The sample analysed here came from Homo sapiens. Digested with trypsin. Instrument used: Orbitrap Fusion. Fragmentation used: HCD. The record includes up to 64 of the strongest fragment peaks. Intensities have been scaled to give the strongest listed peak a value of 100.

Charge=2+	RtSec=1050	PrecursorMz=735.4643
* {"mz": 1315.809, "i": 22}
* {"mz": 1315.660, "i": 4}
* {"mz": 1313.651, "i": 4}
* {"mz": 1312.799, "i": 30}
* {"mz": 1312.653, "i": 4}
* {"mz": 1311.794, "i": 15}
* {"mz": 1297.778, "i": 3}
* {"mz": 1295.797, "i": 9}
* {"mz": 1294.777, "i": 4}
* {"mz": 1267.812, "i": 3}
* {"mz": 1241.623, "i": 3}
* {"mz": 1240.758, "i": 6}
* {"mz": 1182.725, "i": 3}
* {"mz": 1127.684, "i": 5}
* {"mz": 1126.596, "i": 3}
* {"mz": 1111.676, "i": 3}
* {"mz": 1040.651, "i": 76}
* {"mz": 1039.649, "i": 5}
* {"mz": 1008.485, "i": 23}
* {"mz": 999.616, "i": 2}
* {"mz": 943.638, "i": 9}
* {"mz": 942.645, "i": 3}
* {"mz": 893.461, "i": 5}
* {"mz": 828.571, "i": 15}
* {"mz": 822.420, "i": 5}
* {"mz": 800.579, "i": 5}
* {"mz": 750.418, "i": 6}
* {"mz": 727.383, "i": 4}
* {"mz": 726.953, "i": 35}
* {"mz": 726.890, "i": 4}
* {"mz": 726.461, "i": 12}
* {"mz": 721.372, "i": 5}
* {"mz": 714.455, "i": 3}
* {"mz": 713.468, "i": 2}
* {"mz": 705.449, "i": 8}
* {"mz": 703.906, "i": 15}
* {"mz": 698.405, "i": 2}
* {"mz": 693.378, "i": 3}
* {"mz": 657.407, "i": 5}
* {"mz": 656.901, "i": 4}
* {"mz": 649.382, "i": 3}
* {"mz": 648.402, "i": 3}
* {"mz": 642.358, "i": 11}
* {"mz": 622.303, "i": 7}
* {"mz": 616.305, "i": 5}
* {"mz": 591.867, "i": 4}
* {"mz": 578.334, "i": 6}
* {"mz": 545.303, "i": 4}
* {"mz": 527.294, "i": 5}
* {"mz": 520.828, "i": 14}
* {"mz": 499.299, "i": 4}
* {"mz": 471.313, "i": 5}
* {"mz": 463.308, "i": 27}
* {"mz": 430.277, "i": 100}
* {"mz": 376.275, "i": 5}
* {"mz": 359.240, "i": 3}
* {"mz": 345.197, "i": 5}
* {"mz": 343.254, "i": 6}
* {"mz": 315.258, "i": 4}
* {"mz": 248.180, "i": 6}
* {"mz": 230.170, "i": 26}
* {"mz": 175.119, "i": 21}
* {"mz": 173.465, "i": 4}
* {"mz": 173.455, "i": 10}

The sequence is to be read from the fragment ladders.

For precursor m/z 735.4643 and charge 2+: neutral mass 1468.914 Da.

y ladder as read from the C-terminus, with water plus a proton (19.018) as the base:
y1 175.119: +156.101 = R
y3 359.240: +184.121 = a gap that fits A + L/I (order open)
y4 430.277: +71.037 = A
y5 545.303: +115.026 = possibly D
y6 642.358: +97.055 = P
y7 999.616: +357.258 = K(+229.16)
y8 1127.684: +128.068 = Q
Beyond the last y ion, up to the whole peptide (MH+): 342.24 = L/I with the terminal +229.16

Series: b; read from: N-terminus; start: a proton (1.007):
b1 343.254: +342.247 = L/I with the terminal +229.16
b2 471.313: +128.059 = Q
b3 828.571: +357.258 = K(+229.16)
b5 1040.651: +212.080 = a gap that fits D + P (order open)
b6 1111.676: +71.025 = A
b7 1182.725: +71.049 = A
b8 1295.797: +113.072 = L/I
Last b ion to MH+ minus water: 156.11 = R

Partial sequence: (tmt)-LQK(tmt)P<gap 115.026>AALR. L is written for L/I.

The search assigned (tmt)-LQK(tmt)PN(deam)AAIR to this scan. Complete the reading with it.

115.026: N(deam), 115.027 by calculation
Peptide mass: 1468.913 Da (calculated).

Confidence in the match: 0.99
Fragment assignments:
  175.119 y1
  230.170 whole tag
  315.258 a1
  343.254 b1
  359.240 y3
  430.277 y4
  471.313 b2
  520.828 b5^2
  545.303 y5
  591.867 b7^2
  642.358 y6
  648.402 b8^2
  698.405 int(QK(tmt)PN(deam))
  726.461 precursor-H2O^2
  726.953 precursor-NH3^2
  800.579 a3
  828.571 b3
  999.616 y7
  1040.651 b5
  1111.676 b6
  1127.684 y8
  1182.725 b7
  1267.812 a8
  1295.797 b8